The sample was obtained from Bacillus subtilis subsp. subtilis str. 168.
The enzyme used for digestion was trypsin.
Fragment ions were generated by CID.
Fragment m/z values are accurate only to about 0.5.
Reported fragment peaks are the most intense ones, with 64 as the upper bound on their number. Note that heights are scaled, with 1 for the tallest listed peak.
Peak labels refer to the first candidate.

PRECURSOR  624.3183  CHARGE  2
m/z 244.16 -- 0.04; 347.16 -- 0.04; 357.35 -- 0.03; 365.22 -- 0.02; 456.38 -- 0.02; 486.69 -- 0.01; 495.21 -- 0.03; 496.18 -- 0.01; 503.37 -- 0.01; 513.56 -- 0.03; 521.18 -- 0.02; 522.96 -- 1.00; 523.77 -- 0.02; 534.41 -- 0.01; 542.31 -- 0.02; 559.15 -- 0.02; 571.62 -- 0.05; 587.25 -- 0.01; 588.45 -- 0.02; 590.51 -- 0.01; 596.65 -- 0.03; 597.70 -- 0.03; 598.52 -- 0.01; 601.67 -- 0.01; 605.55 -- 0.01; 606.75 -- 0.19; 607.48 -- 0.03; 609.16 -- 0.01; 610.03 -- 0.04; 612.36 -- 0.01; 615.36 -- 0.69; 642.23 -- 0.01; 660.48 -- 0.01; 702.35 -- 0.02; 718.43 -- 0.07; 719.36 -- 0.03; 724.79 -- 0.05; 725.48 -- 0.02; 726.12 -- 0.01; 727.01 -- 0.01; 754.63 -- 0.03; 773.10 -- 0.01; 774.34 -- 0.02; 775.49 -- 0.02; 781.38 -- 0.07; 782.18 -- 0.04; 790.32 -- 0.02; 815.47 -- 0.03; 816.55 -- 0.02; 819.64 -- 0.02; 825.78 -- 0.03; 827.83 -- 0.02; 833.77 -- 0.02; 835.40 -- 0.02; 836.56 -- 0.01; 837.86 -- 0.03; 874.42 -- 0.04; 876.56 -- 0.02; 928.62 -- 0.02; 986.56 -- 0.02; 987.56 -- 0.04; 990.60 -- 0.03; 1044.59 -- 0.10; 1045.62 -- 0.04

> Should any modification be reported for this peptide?
No modification to report.

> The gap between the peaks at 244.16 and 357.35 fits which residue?
Taking the difference yields 113.19, in agreement with leucine or isoleucine (L/I), residue mass 113.08.

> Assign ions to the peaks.
* 244.16 = y2
* 357.35 = y3
* 456.38 = y4
* 615.36 = parent-H2O^2
* 718.43 = y6
* 719.36 = y6+i
* 819.64 = y7
* 874.42 = b8-NH3
* 876.56 = y8
* 987.56 = b9-NH3
* 990.60 = y9

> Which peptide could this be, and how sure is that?
QENGTFDVLPK
Confidence: 99%
Other possibilities: none close

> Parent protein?
Small ribosomal subunit protein uS2 (rpsB, P21464), residues 121 to 131.

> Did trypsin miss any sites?
No missed sites.

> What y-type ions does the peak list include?
y2, y3, y4, y6, y7, y8 and y9.

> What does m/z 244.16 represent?
The ion y2 accounts for m/z 244.16: the last 2 residues (PK), charge 1+.